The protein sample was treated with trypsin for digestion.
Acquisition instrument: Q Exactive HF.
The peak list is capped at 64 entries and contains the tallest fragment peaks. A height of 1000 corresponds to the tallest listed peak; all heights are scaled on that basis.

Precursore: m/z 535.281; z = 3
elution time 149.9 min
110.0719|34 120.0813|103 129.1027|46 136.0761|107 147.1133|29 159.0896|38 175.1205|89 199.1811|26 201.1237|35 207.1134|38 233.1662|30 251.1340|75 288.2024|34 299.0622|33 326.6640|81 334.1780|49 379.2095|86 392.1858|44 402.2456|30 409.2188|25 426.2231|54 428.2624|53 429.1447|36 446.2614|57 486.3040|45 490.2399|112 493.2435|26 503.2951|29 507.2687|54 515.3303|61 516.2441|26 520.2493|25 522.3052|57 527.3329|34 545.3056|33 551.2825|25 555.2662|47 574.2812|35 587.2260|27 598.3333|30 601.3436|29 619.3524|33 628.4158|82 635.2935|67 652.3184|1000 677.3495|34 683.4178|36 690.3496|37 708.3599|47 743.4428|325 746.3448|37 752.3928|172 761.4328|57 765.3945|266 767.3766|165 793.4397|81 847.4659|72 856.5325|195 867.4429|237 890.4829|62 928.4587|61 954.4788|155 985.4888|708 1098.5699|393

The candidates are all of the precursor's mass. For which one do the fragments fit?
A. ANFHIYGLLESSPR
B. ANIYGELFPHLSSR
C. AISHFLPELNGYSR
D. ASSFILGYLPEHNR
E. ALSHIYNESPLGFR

ASSFILGYLPEHNR, choice D. Match counts for b and y ions: 1 for A, 1 for B, 2 for C, 11 for D and 5 for E.

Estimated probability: 99%
Ions assigned: imm(H) 110.0719, imm(F) 120.0813, imm(Y) 136.0761, y1 175.1205, y5++ 326.6640, int LGY 334.1780, y3 426.2231, y8++ 493.2435, y4 555.2662, b6-H2O 601.3436, b6 619.3524, y5-NH3 635.2935, y5 652.3184, y6 765.3945, y7 928.4587, y8 985.4888, y9 1098.5699